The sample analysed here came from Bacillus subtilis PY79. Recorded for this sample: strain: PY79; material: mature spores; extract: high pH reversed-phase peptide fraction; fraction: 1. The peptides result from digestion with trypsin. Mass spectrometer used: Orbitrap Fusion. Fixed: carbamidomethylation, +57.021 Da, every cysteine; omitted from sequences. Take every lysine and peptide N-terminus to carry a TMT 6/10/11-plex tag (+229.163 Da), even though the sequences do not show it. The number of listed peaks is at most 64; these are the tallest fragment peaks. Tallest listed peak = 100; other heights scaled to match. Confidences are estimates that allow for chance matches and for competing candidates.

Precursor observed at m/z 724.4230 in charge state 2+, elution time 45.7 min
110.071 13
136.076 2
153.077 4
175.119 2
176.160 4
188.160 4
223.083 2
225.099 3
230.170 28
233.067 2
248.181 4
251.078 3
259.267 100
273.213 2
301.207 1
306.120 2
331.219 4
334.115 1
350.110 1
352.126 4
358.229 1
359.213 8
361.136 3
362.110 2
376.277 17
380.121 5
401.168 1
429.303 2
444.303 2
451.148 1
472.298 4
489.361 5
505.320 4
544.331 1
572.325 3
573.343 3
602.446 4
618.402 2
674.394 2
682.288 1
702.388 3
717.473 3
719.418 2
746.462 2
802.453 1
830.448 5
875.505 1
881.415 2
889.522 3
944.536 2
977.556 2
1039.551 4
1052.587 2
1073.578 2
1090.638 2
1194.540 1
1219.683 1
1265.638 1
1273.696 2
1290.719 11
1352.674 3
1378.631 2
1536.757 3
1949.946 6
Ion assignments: 376.277 = y1 | 505.320 = y2 | 618.402 = y3 | 746.462 = y4 | 875.505 = y5 | 359.213 = b1 | 472.298 = b2 | 573.343 = b3 | 702.388 = b4 | 830.448 = b5 | 331.219 = a1 | 444.303 = a2 | 674.394 = a4 | 802.453 = a5 | 230.170 = whole tag
Hits:
1. ELTEQIEK - almost certain, 99%
Molecular formula: C58[13C]8H112N12[15N]2O21 | Calculated mass: 1446.8336 Da | Share of listed intensity explained: 26% | Cleavages seen: 7 of 7 | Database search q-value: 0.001 | Source protein: Bifunctional riboflavin kinase/FMN adenylyltransferase (ribC, P54575) | Residues: 295-302 | Species: Bacillus subtilis | Measured neutral mass: 1446.831 Da | Residues whose order the peaks leave open: none